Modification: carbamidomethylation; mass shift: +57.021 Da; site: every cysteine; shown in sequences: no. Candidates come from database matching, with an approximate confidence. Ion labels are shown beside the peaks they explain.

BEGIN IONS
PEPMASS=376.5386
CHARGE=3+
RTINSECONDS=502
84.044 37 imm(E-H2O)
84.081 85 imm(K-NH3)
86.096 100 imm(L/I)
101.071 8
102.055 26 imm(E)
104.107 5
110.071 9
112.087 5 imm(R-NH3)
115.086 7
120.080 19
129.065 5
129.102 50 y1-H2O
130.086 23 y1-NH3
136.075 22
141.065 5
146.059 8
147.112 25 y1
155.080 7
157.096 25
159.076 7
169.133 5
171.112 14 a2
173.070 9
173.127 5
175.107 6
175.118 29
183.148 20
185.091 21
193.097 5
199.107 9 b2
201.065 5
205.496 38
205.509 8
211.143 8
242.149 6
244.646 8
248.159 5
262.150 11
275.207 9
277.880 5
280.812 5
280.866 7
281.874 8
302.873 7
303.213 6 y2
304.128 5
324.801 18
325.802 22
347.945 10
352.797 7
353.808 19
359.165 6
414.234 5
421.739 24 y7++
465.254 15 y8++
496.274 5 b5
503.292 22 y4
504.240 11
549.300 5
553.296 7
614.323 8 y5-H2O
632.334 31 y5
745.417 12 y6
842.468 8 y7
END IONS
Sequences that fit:
* TPSPIEAERK, 99%
Elemental formula: C48H82N14O17
Share of listed intensity explained: 52%
Bond coverage: 7 of 9
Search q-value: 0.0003
Species: Mus musculus
Neutral mass: 1126.594 Da
Residues whose order the peaks leave open: T1-P2, A7-E8

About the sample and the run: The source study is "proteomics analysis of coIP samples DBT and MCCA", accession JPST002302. The material is from Mus musculus. Heart lysates in RIPA buffer immunoprecipitated with anti-DBT, anti-MCCA or IgG on protein G beads; tryptic peptides analysed label-free by nanoLC C18 on Q Exactive HF, positive ESI, data-dependent acquisition. Recorded for this sample: genotype: wild type; treatment: anti-DBT antibody pull-down. The sample was digested using trypsin. Fragment ions were generated by HCD.